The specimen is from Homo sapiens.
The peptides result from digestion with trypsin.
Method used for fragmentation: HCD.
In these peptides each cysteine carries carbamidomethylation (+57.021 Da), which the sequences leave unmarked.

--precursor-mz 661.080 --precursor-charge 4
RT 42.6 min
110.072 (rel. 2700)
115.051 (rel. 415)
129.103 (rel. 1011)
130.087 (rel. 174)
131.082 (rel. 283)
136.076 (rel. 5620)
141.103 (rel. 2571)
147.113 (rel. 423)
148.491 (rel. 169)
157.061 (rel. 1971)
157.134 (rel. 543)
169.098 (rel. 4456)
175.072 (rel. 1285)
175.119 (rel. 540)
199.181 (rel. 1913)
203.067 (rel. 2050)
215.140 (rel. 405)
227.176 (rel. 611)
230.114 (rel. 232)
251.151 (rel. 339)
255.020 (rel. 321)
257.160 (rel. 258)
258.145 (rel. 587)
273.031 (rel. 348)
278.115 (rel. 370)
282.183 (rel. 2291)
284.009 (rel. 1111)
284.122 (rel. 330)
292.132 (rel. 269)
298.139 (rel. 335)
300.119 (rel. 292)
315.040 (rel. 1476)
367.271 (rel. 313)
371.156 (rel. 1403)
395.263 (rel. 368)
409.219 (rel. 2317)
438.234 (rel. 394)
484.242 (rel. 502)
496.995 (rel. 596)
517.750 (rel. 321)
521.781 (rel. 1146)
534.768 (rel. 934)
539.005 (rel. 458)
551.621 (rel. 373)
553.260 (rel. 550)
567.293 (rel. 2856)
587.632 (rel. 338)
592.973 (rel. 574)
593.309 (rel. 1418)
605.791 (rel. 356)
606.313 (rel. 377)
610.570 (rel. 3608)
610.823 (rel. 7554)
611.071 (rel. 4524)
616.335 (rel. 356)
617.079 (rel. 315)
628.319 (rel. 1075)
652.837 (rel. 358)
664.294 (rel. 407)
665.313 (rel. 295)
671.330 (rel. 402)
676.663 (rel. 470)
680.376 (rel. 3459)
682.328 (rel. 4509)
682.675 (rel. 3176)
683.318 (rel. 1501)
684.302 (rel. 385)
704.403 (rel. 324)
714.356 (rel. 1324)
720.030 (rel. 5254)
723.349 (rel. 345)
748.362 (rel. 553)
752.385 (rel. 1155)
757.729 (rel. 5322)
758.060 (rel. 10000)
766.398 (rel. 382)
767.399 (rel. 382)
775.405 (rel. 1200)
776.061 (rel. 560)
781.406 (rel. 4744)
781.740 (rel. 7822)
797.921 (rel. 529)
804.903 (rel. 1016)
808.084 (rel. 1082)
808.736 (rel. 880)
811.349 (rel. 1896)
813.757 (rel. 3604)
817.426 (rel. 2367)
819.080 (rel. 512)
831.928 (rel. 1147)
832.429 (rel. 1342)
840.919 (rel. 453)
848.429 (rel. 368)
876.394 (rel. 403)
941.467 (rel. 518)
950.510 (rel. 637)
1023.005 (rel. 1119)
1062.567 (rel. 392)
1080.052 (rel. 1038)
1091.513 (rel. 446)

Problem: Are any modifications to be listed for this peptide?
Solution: Negative.

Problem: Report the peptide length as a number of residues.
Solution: Peptide length = 23 residues.

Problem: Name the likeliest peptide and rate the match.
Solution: SDPAILYNDRSVLENHHLSAAYR
Confidence in the match: good

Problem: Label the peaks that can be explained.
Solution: 110.072 [imm. H], 136.076 [imm. Y], 175.072 [a2], 175.119 [y1], 203.067 [b2], 230.114 [internal-SAA], 282.183 [internal-PAI], 284.122 [internal-DPA], 300.119 [b3], 371.156 [b4], 395.263 [internal-PAIL], 409.219 [y3], 484.242 [b5], 534.768 [y9 2+], 551.621 [y14 3+], 567.293 [y5], 610.570 [y21 4+], 610.823 [y21 4+ iso1], 611.071 [y21 4+ iso2], 680.376 [y6], 682.328 [y17 3+], 714.356 [b13-NH3 2+], 720.030 [y18 3+], 757.729 [y19 3+], 758.060 [y19 3+ iso1], 781.406 [y20 3+], 781.740 [y20 3+ iso1], 813.757 [y21 3+], 817.426 [y7], 941.467 [y16 2+], 1023.005 [y17 2+]